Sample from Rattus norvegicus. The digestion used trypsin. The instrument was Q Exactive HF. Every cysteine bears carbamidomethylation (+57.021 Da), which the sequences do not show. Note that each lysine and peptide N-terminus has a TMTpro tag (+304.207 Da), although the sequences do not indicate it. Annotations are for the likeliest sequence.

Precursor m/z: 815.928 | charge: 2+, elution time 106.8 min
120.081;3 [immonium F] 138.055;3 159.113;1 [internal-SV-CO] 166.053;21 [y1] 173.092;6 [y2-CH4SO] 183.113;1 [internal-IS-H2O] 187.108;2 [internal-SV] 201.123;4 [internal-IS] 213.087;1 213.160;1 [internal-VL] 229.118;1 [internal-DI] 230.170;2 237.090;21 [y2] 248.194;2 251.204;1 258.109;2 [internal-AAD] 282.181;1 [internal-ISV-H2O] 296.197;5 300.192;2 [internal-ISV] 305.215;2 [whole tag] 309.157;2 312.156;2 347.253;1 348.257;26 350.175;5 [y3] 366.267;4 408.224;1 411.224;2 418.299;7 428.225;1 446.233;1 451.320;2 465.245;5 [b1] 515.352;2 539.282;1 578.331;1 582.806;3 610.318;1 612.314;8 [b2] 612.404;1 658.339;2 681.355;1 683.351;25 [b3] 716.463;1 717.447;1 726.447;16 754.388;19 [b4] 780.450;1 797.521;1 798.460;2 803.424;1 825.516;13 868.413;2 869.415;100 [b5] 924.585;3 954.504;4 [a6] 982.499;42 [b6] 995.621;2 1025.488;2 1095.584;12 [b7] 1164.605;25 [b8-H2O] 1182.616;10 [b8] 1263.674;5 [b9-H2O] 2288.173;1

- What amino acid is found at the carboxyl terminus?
  Methionine (M).

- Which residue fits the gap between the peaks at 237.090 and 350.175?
  Here the gap is 113.085, a match for leucine or isoleucine (L/I) with its residue mass of 113.084.

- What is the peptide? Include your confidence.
  CFAADIISVLAM[Oxidation]
ID confidence: near certain, 99%

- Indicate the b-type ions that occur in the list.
  b1, b2, b3, b4, b5, b6, b7 and b8.

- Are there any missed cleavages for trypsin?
  Count: 0.